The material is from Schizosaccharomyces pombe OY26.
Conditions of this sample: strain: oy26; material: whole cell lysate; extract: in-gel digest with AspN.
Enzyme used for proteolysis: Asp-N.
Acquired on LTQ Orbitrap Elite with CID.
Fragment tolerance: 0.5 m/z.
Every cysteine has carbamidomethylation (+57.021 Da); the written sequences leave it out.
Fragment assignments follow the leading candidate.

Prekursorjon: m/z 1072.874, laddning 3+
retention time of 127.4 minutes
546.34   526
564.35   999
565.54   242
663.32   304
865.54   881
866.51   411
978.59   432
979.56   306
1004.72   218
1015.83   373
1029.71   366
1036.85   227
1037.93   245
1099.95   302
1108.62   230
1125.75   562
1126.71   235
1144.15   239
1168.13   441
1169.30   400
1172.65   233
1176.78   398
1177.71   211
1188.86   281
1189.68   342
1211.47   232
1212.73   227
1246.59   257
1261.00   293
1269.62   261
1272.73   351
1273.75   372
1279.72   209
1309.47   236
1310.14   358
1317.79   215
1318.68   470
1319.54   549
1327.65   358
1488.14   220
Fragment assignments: 564.35 y5 | 865.54 y8 | 1125.75 y10 | 978.59 y9 | 866.51 y8 iso1 | 1176.78 b22++ | 1272.73 y11 | 1189.68 b11 | 979.56 y9 iso1 | 663.32 y6 | 1246.59 b12 | 1037.93 b20-H2O++ or b20-NH3++ | 565.54 y5 iso1 | 1126.71 y10 iso1 | 1172.65 b11-NH3 | 1108.62 y10-NH3
Candidates:
* DKPFLLSMAN[Deamidated]AGPNTNGSQFFITTVPTPHL - tentative
* DKPFLLSMANAGPNTN[Deamidated]GSQFFITTVPTPHL - speculative
* DKPFLLSMANAGPN[Deamidated]TNGSQFFITTVPTPHL - speculative
The doubt is over which residue is modified.